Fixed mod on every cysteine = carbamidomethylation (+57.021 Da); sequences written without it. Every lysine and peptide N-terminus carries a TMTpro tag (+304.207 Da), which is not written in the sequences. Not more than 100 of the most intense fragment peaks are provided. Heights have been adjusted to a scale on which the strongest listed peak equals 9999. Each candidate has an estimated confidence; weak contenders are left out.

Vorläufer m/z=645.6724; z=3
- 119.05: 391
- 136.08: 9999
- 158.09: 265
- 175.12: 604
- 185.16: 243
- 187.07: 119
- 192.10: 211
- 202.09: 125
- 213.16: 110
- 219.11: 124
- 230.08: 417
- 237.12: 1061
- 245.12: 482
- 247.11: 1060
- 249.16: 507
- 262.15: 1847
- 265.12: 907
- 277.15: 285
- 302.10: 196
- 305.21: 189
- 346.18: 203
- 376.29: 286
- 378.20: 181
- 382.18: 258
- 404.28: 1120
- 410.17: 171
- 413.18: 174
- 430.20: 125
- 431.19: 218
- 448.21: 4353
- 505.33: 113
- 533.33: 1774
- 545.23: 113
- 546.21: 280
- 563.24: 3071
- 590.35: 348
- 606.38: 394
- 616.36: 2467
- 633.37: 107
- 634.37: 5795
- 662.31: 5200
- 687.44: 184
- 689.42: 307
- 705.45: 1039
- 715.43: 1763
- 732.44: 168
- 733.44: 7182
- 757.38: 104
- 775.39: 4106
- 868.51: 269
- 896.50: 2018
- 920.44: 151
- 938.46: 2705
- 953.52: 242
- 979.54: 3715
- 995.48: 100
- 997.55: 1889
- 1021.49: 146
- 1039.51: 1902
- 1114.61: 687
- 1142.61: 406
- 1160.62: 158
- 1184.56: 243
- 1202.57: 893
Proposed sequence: VETVYTYLVDGESR
Match probability: 99%
Modifications: only the fixed ones
Elemental formula: C80[13C]7H136N18[15N]2O29
Calculated monoisotopic mass: 1933.9958 Da
Precursor mass error: -0.2 ppm
Matched intensity: 94%
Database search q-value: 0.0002
Species: Rattus norvegicus
Stretches of unproven order: G11-E12
What each peak is: 175.12 (y(1)); 262.15 (y(2)); 448.21 (y(4)); 563.24 (y(5)); 662.31 (y(6)); 775.39 (y(7)); 938.46 (y(8)); 1039.51 (y(9)); 1202.57 (y(10)); 404.28 (b(1)); 533.33 (b(2)); 634.37 (b(3)); 733.44 (b(4)); 896.50 (b(5)); 997.55 (b(6)); 1160.62 (b(7)); 158.09 (y(1)-17); 245.12 (y(2)-17); 430.20 (y(4)-18); 431.19 (y(4)-17); 545.23 (y(5)-18); 546.21 (y(5)-17); 757.38 (y(7)-18); 920.44 (y(8)-18); 1021.49 (y(9)-18); 1184.56 (y(10)-18); 616.36 (b(3)-18); 715.43 (b(4)-18); 979.54 (b(6)-18); 1142.61 (b(7)-18); 376.29 (a(1)); 505.33 (a(2)); 606.38 (a(3)); 705.45 (a(4)); 868.51 (a(5)); 185.16 (internal LV-28); 187.07 (internal GE); 213.16 (internal LV); 237.12 (internal YT-28); 247.11 (internal YT-18); 249.16 (internal YL-28); 265.12 (internal YT); 277.15 (internal YL); 302.10 (internal DGE); 378.20 (internal TYL); 136.08 (Y immonium); 305.21 (cleaved tag)

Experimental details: Origin (species): Rattus norvegicus. Conditions of this sample: material: hippocampus; time: aged (70 weeks old at start); tmt mix: ethanol gavage and water gavage rats; fraction: 1. The sample was digested using trypsin. The spectra were recorded on Q Exactive HF.